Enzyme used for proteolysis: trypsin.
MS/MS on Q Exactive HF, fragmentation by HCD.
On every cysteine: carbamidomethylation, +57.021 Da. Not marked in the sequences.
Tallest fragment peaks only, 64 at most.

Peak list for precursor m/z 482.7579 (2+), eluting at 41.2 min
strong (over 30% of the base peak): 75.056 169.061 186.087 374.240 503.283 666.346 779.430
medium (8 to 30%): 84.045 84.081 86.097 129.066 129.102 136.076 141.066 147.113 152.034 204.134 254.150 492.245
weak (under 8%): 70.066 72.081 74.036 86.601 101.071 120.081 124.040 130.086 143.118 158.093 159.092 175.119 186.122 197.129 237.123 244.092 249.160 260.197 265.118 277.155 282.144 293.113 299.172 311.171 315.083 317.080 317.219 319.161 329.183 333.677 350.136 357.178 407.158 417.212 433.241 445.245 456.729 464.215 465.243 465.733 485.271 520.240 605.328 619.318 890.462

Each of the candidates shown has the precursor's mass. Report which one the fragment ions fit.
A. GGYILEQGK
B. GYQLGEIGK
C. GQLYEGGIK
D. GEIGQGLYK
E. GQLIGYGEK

Best fit: C
For the b and y ions, the match counts are 2 for A, 4 for B, 10 for C, 2 for D and 6 for E.

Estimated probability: 99%
Peak annotations:
84.045 imm. E-H2O
84.081 imm. K-NH3
86.097 imm. L/I
101.071 imm. Q
129.102 y1-H2O
130.086 y1-NH3
136.076 imm. Y
147.113 y1
158.093 a2
169.061 b2-NH3
186.087 b2
244.092 EGG internal
249.160 LY-CO internal
260.197 y2
265.118 YE-CO internal
277.155 LY internal
282.144 b3-NH3
293.113 YE internal
299.172 b3
317.219 y3
333.677 y6++
350.136 YEG internal
357.178 EGGI internal
374.240 y4
407.158 YEGG internal
445.245 y8-H2O++
485.271 y5-H2O
503.283 y5
666.346 y6
779.430 y7
890.462 y8-NH3